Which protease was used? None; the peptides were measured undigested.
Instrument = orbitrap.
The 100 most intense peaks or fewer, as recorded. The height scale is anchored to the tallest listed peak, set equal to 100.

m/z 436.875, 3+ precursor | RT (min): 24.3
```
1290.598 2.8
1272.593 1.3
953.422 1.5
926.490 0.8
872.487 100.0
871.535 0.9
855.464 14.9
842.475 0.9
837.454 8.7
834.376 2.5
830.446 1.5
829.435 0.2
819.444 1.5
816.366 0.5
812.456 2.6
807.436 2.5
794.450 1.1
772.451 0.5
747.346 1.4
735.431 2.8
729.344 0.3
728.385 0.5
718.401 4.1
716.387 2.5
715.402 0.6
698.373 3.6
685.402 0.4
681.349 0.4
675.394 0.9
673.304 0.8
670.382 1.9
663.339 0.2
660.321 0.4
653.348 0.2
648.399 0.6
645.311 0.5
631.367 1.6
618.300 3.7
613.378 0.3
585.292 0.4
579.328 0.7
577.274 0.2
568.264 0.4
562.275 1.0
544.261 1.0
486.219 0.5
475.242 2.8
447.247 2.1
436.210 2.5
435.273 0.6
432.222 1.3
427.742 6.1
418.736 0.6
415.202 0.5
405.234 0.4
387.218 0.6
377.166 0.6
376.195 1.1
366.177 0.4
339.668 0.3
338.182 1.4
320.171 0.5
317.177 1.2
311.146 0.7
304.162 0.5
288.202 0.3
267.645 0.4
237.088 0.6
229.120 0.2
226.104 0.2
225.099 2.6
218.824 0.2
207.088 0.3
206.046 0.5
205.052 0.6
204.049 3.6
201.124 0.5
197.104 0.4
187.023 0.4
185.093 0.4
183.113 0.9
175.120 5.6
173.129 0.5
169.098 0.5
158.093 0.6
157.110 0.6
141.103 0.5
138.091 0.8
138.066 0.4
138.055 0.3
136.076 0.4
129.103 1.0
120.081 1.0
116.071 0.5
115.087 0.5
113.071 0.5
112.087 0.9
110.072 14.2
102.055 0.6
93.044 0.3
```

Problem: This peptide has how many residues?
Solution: Residue count: 10.

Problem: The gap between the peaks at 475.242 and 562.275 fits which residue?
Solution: The gap comes to 87.033. The residue that fits is serine (S), residue mass 87.032.

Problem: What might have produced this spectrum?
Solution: HSIHSEWQER
Confidence in the match: 99%
Other possibilities: none

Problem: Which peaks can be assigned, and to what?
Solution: 175.120 [y1]; 304.162 [y2]; 432.222 [y3]; 618.300 [y4]; 747.346 [y5]; 834.376 [y6]; 486.219 [y7^2]; 225.099 [b2]; 338.182 [b3]; 475.242 [b4]; 562.275 [b5]; 157.110 [y1-H2O]; 158.093 [y1-NH3]; 816.366 [y6-H2O]; 953.422 [y7-H2O]; 577.274 [y9-H2O^2]; 207.088 [b2-H2O]; 320.171 [b3-H2O]; 229.120 [b4-H2O^2]; 544.261 [b5-H2O]; 673.304 [b6-H2O]; 197.104 [a2]; 447.247 [a4]; 102.055 [immonium E]; 110.072 [immonium H]; 112.087 [immonium R-NH3]; 226.104 [b2 iso1]